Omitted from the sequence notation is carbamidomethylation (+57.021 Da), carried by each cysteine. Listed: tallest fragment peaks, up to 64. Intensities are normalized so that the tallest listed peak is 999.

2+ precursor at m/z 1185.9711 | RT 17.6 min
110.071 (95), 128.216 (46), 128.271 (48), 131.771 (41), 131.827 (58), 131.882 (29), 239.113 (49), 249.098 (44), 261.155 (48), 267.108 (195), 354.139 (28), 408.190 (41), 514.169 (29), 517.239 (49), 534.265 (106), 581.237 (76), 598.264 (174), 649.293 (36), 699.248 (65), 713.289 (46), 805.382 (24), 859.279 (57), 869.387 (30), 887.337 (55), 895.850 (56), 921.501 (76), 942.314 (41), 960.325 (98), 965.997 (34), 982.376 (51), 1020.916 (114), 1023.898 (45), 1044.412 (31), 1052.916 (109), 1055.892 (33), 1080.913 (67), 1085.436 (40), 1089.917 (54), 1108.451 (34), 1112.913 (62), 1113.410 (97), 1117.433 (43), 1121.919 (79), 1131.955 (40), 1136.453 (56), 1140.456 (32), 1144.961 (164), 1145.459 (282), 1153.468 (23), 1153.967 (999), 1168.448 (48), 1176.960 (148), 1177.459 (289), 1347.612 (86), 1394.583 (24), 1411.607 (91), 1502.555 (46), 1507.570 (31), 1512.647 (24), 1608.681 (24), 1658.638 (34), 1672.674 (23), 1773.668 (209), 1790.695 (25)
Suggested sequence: HESCGQCTPCREGVDW[Trp->Kynurenin]M[Oxidation]NK
Reliability: strong
Other candidates: none
Chemical formula: C92H143N31O35S4
Calculated mass: 2369.9246 Da
Precursor mass error: +1.3 ppm
Share of listed intensity explained: 73%
Cleavages seen: 13 of 18
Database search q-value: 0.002
Source protein: NADH dehydrogenase [ubiquinone] flavoprotein 1, mitochondrial (NDUFV1, P49821)
Protein positions: 376-394
Protein's organism: Homo sapiens
Order not shown by the fragments: G5-Q6, P9-E12, G13-V14
Annotated peaks:
110.071 95 H immonium
128.216 46 ?
128.271 48 ?
131.771 41 ?
131.827 58 ?
131.882 29 ?
239.113 49 a2
249.098 44 b2-H2O
261.155 48 y2
267.108 195 b2
354.139 28 b3
408.190 41 y3
514.169 29 b4
517.239 49 ?
534.265 106 y4-CH4SO
581.237 76 y4-NH3
598.264 174 y4
649.293 36 y5-CH4SO
699.248 65 b6
713.289 46 y5
805.382 24 y7-CH4SO
859.279 57 b7
869.387 30 y7
887.337 55 b15(2+)
895.850 56 ?
921.501 76 ?
942.314 41 b8-H2O
960.325 98 b8
965.997 34 ?
982.376 51 b16(2+)
1020.916 114 y17-CH4SO(2+)
1023.898 45 ?
1044.412 31 y17-NH3(2+)
1052.916 109 y17(2+)
1055.892 33 b17(2+)
1080.913 67 ?
1085.436 40 y18-CH4SO(2+)
1089.917 54 ?
1108.451 34 ?
1112.913 62 b18(2+)
1113.410 97 b18(2+) isotope
1117.433 43 y18(2+)
1121.919 79 ?
1131.955 40 ?
1136.453 56 ?
1140.456 32 ?
1144.961 164 ?
1145.459 282 ?
1153.468 23 ?
1153.967 999 precursor-CH4SO(2+)
1168.448 48 ?
1176.960 148 precursor-H2O(2+)
1177.459 289 precursor-NH3(2+)
1347.612 86 y11-CH4SO
1394.583 24 y11-NH3
1411.607 91 y11
1502.555 46 b12
1507.570 31 ?
1512.647 24 y12
1608.681 24 y13-CH4SO
1658.638 34 b14
1672.674 23 y13
1773.668 209 b15
1790.695 25 ?

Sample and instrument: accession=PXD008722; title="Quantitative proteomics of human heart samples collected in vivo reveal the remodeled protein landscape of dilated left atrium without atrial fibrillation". In terms of species, the sample is from Homo sapiens. Digestion enzyme: trypsin. Instrument and fragmentation method: Q Exactive, HCD.